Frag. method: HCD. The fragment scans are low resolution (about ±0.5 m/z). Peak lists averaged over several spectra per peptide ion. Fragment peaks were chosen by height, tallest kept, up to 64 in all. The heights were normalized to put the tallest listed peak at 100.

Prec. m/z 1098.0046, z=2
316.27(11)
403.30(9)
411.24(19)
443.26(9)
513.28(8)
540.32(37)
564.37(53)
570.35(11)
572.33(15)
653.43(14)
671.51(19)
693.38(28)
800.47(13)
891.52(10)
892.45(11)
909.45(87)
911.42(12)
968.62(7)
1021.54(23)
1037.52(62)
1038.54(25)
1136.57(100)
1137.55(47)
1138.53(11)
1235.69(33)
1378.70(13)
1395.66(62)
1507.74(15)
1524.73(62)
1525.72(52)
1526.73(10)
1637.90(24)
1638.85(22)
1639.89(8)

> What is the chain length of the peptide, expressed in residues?
It contains 19 residues.

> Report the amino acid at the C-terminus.
Lysine, K.

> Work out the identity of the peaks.
564.37 (y5+), 693.38 (y6+), 909.45 (y8+), 1037.52 (y9+), 1136.57 (y10+), 1235.69 (y11+), 1395.66 (y12+), 1524.73 (y13+), 1637.90 (y14+), 671.51 (b6+), 800.47 (b7+), 891.52 (y8-H2O+), 892.45 (y8-NH3+), 1378.70 (y12-NH3+), 1507.74 (y13-NH3+), 411.24 (b4-H2O+), 540.32 (b5-H2O+), 653.43 (b6-H2O+), 1038.54 (y9+ isotope), 1137.55 (y10+ isotope), 1525.72 (y13+ isotope), 1638.85 (y14+ isotope)

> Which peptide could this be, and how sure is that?
#1 IVESEIEC[Carbamidomethyl]VVQSEESNTDK (99%)

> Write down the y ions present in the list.
y5, y6, y8, y9, y10, y11, y12, y13 and y14.

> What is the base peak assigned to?
What appears at m/z 1136.57 is y10+, namely the last 10 residues (VQSEESNTDK), charge 1+.

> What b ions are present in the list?
b6 and b7.

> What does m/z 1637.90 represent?
The peak at m/z 1637.90 is y14+: the last 14 residues (IECVVQSEESNTDK), charge 1+.